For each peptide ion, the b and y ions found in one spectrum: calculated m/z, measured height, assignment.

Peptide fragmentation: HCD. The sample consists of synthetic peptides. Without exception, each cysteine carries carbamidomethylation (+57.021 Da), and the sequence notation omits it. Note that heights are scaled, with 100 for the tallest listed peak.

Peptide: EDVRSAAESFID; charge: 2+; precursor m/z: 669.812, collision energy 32
```
mz=134.045 int=2 (y1)
mz=245.077 int=3 (b2)
mz=247.129 int=45 (y2)
mz=365.180 int=2 (b7++)
mz=394.197 int=2 (y3)
mz=429.701 int=5 (b8++)
mz=473.217 int=9 (b9++)
mz=481.229 int=2 (y4)
mz=500.246 int=3 (b4)
mz=658.315 int=4 (b6)
mz=729.353 int=10 (b7)
mz=858.395 int=23 (b8)
mz=945.427 int=54 (b9)
mz=1092.496 int=100 (b10)
```

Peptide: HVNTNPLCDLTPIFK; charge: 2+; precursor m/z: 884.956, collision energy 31
```
mz=147.113 int=19 (y1)
mz=237.135 int=86 (b2)
mz=294.181 int=52 (y2)
mz=351.178 int=11 (b3)
mz=452.225 int=9 (b4)
mz=504.318 int=100 (y4)
mz=566.268 int=35 (b5)
mz=605.366 int=15 (y5)
mz=633.301 int=14 (b11++)
mz=718.450 int=10 (y6)
mz=776.405 int=12 (b7)
mz=833.477 int=9 (y7)
mz=936.436 int=8 (b8)
mz=993.507 int=12 (y8)
mz=1051.463 int=13 (b9)
mz=1164.547 int=15 (b10)
mz=1203.644 int=76 (y10)
mz=1265.594 int=27 (b11)
mz=1317.687 int=13 (y11)
mz=1418.735 int=8 (y12)
mz=1475.731 int=11 (b13)
mz=1532.778 int=49 (y13)
mz=1631.846 int=8 (y14)
```

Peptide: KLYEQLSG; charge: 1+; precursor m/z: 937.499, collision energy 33
```
mz=163.071 int=19 (y2)
mz=242.186 int=22 (b2)
mz=404.214 int=13 (y4)
mz=405.250 int=59 (b3)
mz=662.351 int=59 (b5)
mz=696.320 int=9 (y6)
mz=775.435 int=100 (b6)
mz=862.467 int=28 (b7)
```

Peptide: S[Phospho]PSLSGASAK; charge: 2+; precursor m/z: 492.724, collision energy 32
```
mz=147.113 int=51 (y1)
mz=218.150 int=15 (y2)
mz=265.058 int=15 (b2)
mz=305.182 int=16 (y3)
mz=409.224 int=18 (y9++)
mz=433.241 int=23 (y5)
mz=520.273 int=100 (y6)
mz=633.357 int=64 (y7)
mz=720.389 int=30 (y8)
mz=817.441 int=12 (y9)
mz=838.334 int=30 (b9)
```

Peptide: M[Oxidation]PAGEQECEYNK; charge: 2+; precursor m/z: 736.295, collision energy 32
```
mz=147.113 int=33 (y1)
mz=245.095 int=66 (b2)
mz=261.156 int=55 (y2)
mz=316.133 int=37 (b3)
mz=373.154 int=6 (b4)
mz=424.219 int=40 (y3)
mz=502.197 int=6 (b5)
mz=553.262 int=25 (y4)
mz=630.255 int=5 (b6)
mz=662.777 int=60 (y11++)
mz=713.292 int=48 (y5)
mz=759.298 int=10 (b7)
mz=842.335 int=37 (y6)
mz=970.393 int=36 (y7)
mz=1048.371 int=11 (b9)
mz=1099.436 int=18 (y8)
mz=1156.458 int=100 (y9)
mz=1211.434 int=3 (b10)
mz=1227.495 int=57 (y10)
mz=1324.547 int=31 (y11)
```

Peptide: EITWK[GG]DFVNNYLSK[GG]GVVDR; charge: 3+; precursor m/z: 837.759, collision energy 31
```
mz=175.119 int=27 (y1)
mz=243.134 int=22 (b2)
mz=290.146 int=11 (y2)
mz=344.182 int=10 (b3)
mz=389.214 int=20 (y3)
mz=394.225 int=4 (y6++)
mz=437.741 int=15 (y7++)
mz=488.283 int=7 (y4)
mz=494.283 int=9 (y8++)
mz=530.261 int=17 (b4)
mz=545.304 int=70 (y5)
mz=681.328 int=8 (b10++)
mz=689.857 int=10 (y11++)
mz=787.442 int=27 (y6)
mz=870.439 int=12 (y14++)
mz=874.474 int=100 (y7)
mz=987.558 int=65 (y8)
mz=991.508 int=28 (y15++)
mz=1084.548 int=14 (y16++)
mz=1135.072 int=16 (y17++)
mz=1150.621 int=15 (y9)
mz=1247.605 int=7 (b9)
mz=1264.664 int=13 (y10)
mz=1378.707 int=18 (y11)
```

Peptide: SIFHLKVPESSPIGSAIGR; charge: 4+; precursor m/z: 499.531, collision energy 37
```
mz=175.119 int=15 (y1)
mz=201.123 int=8 (b2)
mz=232.140 int=29 (y2)
mz=345.224 int=41 (y3)
mz=416.262 int=30 (y4)
mz=485.251 int=13 (b4)
mz=503.294 int=16 (y5)
mz=504.291 int=2 (y15+++)
mz=526.300 int=6 (b9++)
mz=560.315 int=100 (y6)
mz=569.816 int=3 (b10++)
mz=598.335 int=16 (b5)
mz=613.332 int=23 (b11++)
mz=673.399 int=3 (y7)
mz=825.498 int=9 (b7)
mz=922.551 int=2 (b8)
mz=1225.658 int=2 (b11)
```

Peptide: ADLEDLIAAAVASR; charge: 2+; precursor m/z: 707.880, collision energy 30
```
mz=187.071 int=4 (b2)
mz=262.151 int=5 (y2)
mz=300.155 int=15 (b3)
mz=333.188 int=12 (y3)
mz=429.198 int=7 (b4)
mz=432.257 int=11 (y4)
mz=503.294 int=19 (y5)
mz=544.225 int=18 (b5)
mz=574.331 int=39 (y6)
mz=645.368 int=100 (y7)
mz=657.309 int=22 (b6)
mz=758.452 int=64 (y8)
mz=770.393 int=4 (b7)
mz=841.430 int=3 (b8)
mz=871.536 int=19 (y9)
mz=986.563 int=33 (y10)
mz=1115.605 int=15 (y11)
```

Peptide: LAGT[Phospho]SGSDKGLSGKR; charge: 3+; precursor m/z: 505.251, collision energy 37
```
mz=175.119 int=43 (y1)
mz=185.128 int=36 (b2)
mz=242.150 int=5 (b3)
mz=303.214 int=4 (y2)
mz=309.190 int=3 (y6++)
mz=360.235 int=9 (y3)
mz=373.238 int=16 (y7++)
mz=430.751 int=6 (y8++)
mz=447.267 int=41 (y4)
mz=474.267 int=9 (y9++)
mz=502.778 int=30 (y10++)
mz=546.294 int=54 (y11++)
mz=560.352 int=17 (y5)
mz=617.373 int=100 (y6)
mz=700.830 int=6 (y14++)
mz=745.468 int=38 (y7)
mz=860.495 int=17 (y8)
mz=947.527 int=13 (y9)
mz=1004.548 int=24 (y10)
mz=1091.580 int=13 (y11)
```

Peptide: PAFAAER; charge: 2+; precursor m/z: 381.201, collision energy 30
```
mz=169.097 int=42 (b2)
mz=175.119 int=26 (y1)
mz=297.156 int=2 (y5++)
mz=304.162 int=2 (y2)
mz=316.166 int=7 (b3)
mz=375.199 int=12 (y3)
mz=387.203 int=2 (b4)
mz=446.236 int=36 (y4)
mz=593.304 int=100 (y5)
mz=664.341 int=94 (y6)
```

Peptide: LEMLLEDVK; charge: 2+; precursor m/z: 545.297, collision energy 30
```
mz=147.113 int=5 (y1)
mz=243.134 int=70 (b2)
mz=246.181 int=16 (y2)
mz=361.208 int=10 (y3)
mz=374.174 int=15 (b3)
mz=424.233 int=2 (y7++)
mz=487.258 int=5 (b4)
mz=490.251 int=16 (y4)
mz=603.335 int=37 (y5)
mz=716.419 int=34 (y6)
mz=847.459 int=100 (y7)
mz=976.502 int=26 (y8)
```

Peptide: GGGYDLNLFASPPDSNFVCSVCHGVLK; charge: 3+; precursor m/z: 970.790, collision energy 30
```
mz=147.113 int=4 (y1)
mz=260.197 int=4 (y2)
mz=416.287 int=7 (y4)
mz=450.162 int=5 (b5)
mz=553.346 int=4 (y5)
mz=563.246 int=4 (b6)
mz=677.289 int=3 (b7)
mz=713.376 int=6 (y6)
mz=753.863 int=2 (y13++)
mz=790.373 int=6 (b8)
mz=812.445 int=1 (y7)
mz=859.903 int=5 (y15++)
mz=908.429 int=100 (y16++)
mz=951.945 int=18 (y17++)
mz=987.464 int=4 (y18++)
mz=1059.507 int=15 (y9)
mz=1060.998 int=6 (y19++)
mz=1117.540 int=3 (y20++)
mz=1158.576 int=7 (y10)
mz=1305.644 int=3 (y11)
mz=1419.687 int=2 (y12)
mz=1506.719 int=4 (y13)
mz=1718.799 int=3 (y15)
mz=1815.852 int=3 (y16)
```